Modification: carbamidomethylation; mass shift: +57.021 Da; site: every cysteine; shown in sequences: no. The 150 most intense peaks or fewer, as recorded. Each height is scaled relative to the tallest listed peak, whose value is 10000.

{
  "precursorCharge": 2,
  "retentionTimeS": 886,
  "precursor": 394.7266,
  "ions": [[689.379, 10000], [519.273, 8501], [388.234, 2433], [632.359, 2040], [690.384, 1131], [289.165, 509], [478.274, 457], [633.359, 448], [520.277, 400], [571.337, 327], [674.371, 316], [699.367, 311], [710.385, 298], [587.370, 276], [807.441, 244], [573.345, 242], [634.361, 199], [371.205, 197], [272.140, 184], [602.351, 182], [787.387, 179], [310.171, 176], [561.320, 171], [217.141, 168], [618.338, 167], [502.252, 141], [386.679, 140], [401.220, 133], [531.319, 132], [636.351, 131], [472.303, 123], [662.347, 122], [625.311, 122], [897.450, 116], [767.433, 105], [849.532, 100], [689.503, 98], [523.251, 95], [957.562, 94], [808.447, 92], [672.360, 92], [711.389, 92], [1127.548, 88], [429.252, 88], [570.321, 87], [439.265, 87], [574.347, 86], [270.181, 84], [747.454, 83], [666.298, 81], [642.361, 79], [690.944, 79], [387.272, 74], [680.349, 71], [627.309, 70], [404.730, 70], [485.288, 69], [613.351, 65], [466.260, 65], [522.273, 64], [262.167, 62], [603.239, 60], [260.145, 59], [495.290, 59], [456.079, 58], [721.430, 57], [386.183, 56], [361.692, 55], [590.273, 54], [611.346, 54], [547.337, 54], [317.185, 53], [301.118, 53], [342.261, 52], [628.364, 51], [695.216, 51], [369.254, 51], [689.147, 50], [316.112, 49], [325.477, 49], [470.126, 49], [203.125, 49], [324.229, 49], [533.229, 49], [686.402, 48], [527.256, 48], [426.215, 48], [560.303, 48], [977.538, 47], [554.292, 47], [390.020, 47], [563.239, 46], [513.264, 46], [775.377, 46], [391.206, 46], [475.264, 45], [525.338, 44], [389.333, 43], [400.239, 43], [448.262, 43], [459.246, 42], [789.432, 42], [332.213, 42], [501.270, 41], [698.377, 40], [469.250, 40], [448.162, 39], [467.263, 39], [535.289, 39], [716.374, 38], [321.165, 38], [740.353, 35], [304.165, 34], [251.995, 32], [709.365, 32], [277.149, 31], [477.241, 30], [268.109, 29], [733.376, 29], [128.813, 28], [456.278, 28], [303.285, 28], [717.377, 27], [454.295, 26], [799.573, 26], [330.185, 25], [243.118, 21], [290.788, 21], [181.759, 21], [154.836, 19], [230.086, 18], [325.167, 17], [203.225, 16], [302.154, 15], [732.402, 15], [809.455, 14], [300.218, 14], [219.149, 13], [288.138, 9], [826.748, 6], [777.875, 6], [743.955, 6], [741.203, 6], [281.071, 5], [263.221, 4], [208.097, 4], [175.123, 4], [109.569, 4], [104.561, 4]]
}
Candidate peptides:
1) VGIMVGGR (confident, 99%)
PTMs: none
Mass error: +1.5 ppm
Intensity explained: 74%
Backbone bonds with an ion: 6 of 7
What each peak is: 689.379 is y7, 519.273 is y5, 388.234 is y4, 632.359 is y6, 690.384 is y7 iso1, 289.165 is y3, 633.359 is y6 iso1, 520.277 is y5 iso1, 634.361 is y6 iso2, 371.205 is y4-NH3, 272.140 is y3-NH3, 502.252 is y5-NH3, 401.220 is b4, 672.360 is y7-NH3, 270.181 is b3, 260.145 is y5(2+), 302.154 is int. GIM, 288.138 is int. MVG, 175.123 is y1

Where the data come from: The material is from Phytophthora nicotianae. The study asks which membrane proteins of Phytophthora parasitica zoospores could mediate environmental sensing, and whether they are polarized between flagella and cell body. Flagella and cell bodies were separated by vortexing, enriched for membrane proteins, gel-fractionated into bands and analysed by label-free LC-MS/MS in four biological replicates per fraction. Experimental condition: material: zoospore flagella membrane fraction; time: zoospore stage; medium: V8 liquid medium, then 2% water agar for 7 days, zoospores released in water; extract: membrane-enriched (Mem-PER), SDS-PAGE gel band in-gel tryptic digest. Proteins were proteolysed with trypsin. The spectra were recorded on timsTOF Pro.